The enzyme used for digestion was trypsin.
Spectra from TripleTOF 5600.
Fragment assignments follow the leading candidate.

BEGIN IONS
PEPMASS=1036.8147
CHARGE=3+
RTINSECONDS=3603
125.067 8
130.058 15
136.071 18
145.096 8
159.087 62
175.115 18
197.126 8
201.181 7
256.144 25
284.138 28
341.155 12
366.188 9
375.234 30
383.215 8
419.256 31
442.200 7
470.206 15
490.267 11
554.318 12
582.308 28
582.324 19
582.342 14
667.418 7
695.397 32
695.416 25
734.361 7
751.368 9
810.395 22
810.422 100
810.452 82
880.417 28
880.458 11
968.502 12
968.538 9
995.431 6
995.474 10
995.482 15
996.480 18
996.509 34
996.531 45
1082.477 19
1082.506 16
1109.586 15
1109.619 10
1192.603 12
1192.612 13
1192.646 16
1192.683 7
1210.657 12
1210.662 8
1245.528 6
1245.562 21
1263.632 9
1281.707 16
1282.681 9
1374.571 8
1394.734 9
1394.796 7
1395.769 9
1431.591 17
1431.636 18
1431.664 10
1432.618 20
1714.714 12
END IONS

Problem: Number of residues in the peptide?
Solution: It has 23 residues.

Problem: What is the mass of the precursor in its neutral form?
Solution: Applying (m/z − 1.00728) × 3 yields 3107.422 Da.

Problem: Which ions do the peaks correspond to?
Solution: 810.422 = b(4), 996.509 = b(5), 695.397 = b(3), 419.256 = b(1), 375.234 = y(3), 880.417 = y(7), 1082.477 = y(9), 582.324 = b(2), 175.115 = y(1), 1431.591 = y(12), 1192.646 = b(7)-H2O, 1109.586 = b(6), 1714.714 = y(14), 554.318 = a(2), 968.502 = a(5), 1210.657 = b(7), 490.267 = y(4), 751.368 = y(6), 1394.734 = b(9), 1374.571 = y(11), 734.361 = y(6)-NH3, 667.418 = a(3), 995.431 = y(8), 1245.528 = y(10)

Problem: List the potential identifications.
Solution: (+304.21)-NYLDWLTALPWGEYSDENFDVTR
Conf.: secure

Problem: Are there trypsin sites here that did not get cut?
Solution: None present.